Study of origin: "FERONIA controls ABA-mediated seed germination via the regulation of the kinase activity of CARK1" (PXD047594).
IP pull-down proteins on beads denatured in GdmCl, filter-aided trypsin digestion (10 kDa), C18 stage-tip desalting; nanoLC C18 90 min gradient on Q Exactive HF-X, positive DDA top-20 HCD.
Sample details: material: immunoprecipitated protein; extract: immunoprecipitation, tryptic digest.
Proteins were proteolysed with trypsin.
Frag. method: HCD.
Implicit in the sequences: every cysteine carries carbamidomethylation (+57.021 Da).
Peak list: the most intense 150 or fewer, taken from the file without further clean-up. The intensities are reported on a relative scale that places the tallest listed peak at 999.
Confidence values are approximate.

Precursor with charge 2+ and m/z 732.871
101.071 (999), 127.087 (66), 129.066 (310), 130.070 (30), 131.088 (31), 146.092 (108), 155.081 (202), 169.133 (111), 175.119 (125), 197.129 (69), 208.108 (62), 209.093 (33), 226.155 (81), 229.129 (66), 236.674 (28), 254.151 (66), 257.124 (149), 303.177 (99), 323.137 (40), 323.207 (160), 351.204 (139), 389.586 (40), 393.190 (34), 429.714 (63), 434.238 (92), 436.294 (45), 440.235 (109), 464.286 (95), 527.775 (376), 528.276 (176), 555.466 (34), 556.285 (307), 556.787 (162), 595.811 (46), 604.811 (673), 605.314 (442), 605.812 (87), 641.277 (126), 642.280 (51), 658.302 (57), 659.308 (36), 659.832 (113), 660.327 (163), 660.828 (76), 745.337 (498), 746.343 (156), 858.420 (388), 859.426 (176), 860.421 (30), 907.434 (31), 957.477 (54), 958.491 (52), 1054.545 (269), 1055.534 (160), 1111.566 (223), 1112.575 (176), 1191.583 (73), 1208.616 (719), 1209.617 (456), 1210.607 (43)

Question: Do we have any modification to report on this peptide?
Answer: Yes, the peptide is modified: dioxidation on W10.

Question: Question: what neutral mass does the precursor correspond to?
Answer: By the relation M = (m/z − 1.00728) × 2, M is 1463.727 Da.

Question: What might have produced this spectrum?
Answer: GAQPGPVLSW(diox)HQR
Conf.: 0.90
Other possibilities: none

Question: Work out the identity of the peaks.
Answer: 175.119 y1, 303.177 y2, 440.235 y3, 658.302 y4, 745.337 y5, 858.420 y6, 429.714 y6++, 1054.545 y8, 527.775 y8++, 1111.566 y9, 556.285 y9++, 1208.616 y10, 604.811 y10++, 129.066 b2, 257.124 b3, 641.277 y4-NH3, 1191.583 y10-NH3, 595.811 y10-H2O++, 659.832 y11-H2O++, 660.327 y11-NH3++, 393.190 b5-H2O, 101.071 a2, 229.129 a3, 127.087 int(PG-CO), 155.081 int(PG), 169.133 int(PV-CO), 197.129 int(PV), 254.151 int(GPV), 351.204 int(PGPV), 464.286 int(PGPVL), 130.070 b2 isotope, 528.276 y8++ isotope, 556.787 y9++ isotope, 605.314 y10++ isotope, 605.812 y10++ 2nd isotope, 642.280 y4-NH3 isotope, 659.308 y4 isotope, 660.828 y11-NH3++ isotope, 746.343 y5 isotope, 859.426 y6 isotope, 1112.575 y9 isotope, 1209.617 y10 isotope

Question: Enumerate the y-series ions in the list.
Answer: y1, y2, y3, y4, y5, y6, y8, y9 and y10.

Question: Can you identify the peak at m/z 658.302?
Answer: The signal at m/z 658.302 is annotated y4: the last 4 residues (WHQR), charge 1+.